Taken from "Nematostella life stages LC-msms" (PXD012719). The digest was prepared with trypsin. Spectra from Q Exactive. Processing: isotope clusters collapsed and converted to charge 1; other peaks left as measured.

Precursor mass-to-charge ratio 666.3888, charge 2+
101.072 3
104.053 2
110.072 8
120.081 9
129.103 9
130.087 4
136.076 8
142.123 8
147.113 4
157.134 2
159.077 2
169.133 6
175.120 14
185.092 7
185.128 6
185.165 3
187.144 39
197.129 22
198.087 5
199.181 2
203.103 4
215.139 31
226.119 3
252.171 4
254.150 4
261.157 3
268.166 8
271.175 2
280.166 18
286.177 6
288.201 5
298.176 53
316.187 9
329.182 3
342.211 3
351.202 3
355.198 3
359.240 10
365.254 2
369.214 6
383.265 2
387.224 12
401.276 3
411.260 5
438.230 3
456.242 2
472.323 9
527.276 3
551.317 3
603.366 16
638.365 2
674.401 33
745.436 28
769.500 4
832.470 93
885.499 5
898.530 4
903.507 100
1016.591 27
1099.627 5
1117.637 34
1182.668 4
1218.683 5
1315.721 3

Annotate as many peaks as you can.
175.120 y1
288.201 y2
359.240 y3
472.323 y4
603.366 y5
674.401 y6
745.436 y7
832.470 y8
903.507 y9
1016.591 y10
1117.637 y11
1218.683 y12
215.139 b2
316.187 b3
271.175 y2-NH3
342.211 y3-NH3
885.499 y9-H2O
1099.627 y11-H2O
197.129 b2-H2O
298.176 b3-H2O
411.260 b4-H2O
187.144 a2
157.134 int LA-CO
159.077 int AS
185.092 int TT-H2O
185.128 int LA
203.103 int TT
268.166 int TLA-H2O
286.177 int TLA
387.224 int TTLA
104.053 immonium M

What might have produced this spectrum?
ITTLASAAMIALR
Posterior probability: 99%
Alternative assignments: none

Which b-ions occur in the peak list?
b2 and b3.

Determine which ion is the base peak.
m/z 903.507 is due to y9, that is, the last 9 residues (ASAAMIALR), charge 1+.

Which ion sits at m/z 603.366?
It is y5 at m/z 603.366: the last 5 residues (MIALR), charge 1+.

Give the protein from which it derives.
Uncharacterized protein (NEMVEDRAFT_v1g246312, A7SN52), residues 372 to 384.